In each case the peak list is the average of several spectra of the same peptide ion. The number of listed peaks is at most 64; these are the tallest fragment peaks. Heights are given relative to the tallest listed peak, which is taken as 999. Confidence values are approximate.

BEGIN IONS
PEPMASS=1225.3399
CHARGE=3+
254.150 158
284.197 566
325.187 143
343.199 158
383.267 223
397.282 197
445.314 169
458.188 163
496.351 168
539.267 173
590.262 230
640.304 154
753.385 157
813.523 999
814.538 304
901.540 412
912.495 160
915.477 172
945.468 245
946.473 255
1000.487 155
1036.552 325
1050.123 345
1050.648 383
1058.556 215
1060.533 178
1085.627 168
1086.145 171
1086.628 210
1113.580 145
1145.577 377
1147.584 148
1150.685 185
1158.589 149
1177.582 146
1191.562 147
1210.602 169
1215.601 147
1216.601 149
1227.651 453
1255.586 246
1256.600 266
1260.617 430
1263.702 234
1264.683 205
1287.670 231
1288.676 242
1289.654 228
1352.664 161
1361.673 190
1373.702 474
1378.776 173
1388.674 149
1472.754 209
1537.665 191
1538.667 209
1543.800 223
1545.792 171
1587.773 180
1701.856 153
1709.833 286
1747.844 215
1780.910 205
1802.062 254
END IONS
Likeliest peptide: TQLPSGSELSLYDIAPVTPGVAVDLSHIPTAVKIKG - very likely
PTMs: none
Protein's organism: Escherichia coli
Peak identities: y(8) at 813.523, b(13)-H2O at 1373.702, y(18)^2+ at 901.540, y(21)^2+ at 1050.123, y(8) isotope at 814.538, y(18) at 1802.062, y(11) at 1150.685, y(13) at 1378.776, y(22)^2+ isotope at 1086.145, y(4) at 445.314, y(22)^2+ at 1085.627, int. PSGSE at 458.188, b(3) at 343.199, int. PGV at 254.150, b(10) at 1000.487, b(11) at 1113.580, b(3)-H2O at 325.187

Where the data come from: Taxonomy: Escherichia coli. The fragmentation method was HCD.